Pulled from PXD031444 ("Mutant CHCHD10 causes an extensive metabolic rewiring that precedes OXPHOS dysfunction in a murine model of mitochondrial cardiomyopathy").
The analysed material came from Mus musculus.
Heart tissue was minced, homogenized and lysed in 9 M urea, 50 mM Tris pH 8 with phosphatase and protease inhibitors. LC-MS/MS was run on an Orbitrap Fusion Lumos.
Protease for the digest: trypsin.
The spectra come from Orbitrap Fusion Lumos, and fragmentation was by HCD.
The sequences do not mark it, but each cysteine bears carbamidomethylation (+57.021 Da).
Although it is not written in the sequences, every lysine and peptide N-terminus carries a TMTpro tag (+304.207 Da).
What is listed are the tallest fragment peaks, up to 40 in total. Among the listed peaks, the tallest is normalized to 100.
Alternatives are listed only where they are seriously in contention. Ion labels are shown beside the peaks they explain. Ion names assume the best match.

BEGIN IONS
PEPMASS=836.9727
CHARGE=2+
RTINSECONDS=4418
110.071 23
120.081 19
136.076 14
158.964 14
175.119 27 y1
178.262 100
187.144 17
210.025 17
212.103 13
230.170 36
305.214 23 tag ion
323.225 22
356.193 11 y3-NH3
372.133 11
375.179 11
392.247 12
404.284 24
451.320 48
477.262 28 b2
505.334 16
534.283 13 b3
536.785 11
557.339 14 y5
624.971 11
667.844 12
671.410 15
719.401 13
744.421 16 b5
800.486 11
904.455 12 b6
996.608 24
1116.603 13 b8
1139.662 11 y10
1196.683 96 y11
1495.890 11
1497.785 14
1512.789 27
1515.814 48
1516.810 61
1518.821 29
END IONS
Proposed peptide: GDGPICLVLAPTR
ID confidence: confident
PTMs: only the fixed ones; Matched intensity: 28%; Backbone bonds with an ion: 6 of 12; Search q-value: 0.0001; Observed mass: 1671.931 Da